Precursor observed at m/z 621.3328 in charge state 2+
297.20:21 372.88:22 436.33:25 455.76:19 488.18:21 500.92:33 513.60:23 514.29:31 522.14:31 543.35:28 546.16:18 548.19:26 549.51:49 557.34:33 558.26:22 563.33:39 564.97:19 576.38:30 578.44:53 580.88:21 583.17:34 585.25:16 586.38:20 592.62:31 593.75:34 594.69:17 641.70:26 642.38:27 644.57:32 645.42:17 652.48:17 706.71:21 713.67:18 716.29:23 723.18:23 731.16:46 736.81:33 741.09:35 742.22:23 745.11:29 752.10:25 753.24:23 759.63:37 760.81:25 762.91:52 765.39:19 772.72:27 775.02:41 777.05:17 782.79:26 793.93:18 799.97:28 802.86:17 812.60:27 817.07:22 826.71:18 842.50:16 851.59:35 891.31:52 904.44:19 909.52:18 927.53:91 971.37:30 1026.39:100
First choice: [+57.0215]-ASVDAVKYFGK
Confidence: 80%
Also possible: something unlisted 20%
Assigned peaks:
297.20 21 ?
372.88 22 ?
436.33 25 ?
455.76 19 ?
488.18 21 ?
500.92 33 b5
513.60 23 ?
514.29 31 y4
522.14 31 ?
543.35 28 ?
546.16 18 ?
548.19 26 ?
549.51 49 ?
557.34 33 y10²⁺
558.26 22 ?
563.33 39 ?
564.97 19 ?
576.38 30 ?
578.44 53 ?
580.88 21 ?
583.17 34 ?
585.25 16 ?
586.38 20 ?
592.62 31 ?
593.75 34 ?
594.69 17 ?
641.70 26 ?
642.38 27 y5
644.57 32 ?
645.42 17 ?
652.48 17 ?
706.71 21 ?
713.67 18 ?
716.29 23 ?
723.18 23 ?
731.16 46 ?
736.81 33 ?
741.09 35 y6
742.22 23 ?
745.11 29 ?
752.10 25 ?
753.24 23 ?
759.63 37 ?
760.81 25 ?
762.91 52 ?
765.39 19 ?
772.72 27 ?
775.02 41 ?
777.05 17 ?
782.79 26 ?
793.93 18 ?
799.97 28 ?
802.86 17 ?
812.60 27 ?
817.07 22 ?
826.71 18 ?
842.50 16 ?
851.59 35 ?
891.31 52 b8
904.44 19 ?
909.52 18 ?
927.53 91 y8
971.37 30 ?
1026.39 100 y9

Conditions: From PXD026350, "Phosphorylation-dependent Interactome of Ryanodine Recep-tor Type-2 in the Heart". The biological source of the sample is Mus musculus. The sample: material: heart ventricle lysate. Enzymatic digestion was performed using trypsin. Tandem mass spectra were obtained on LTQ Orbitrap Discovery by means of CID fragmentation. MS2 resolution: low (0.5 m/z tolerance).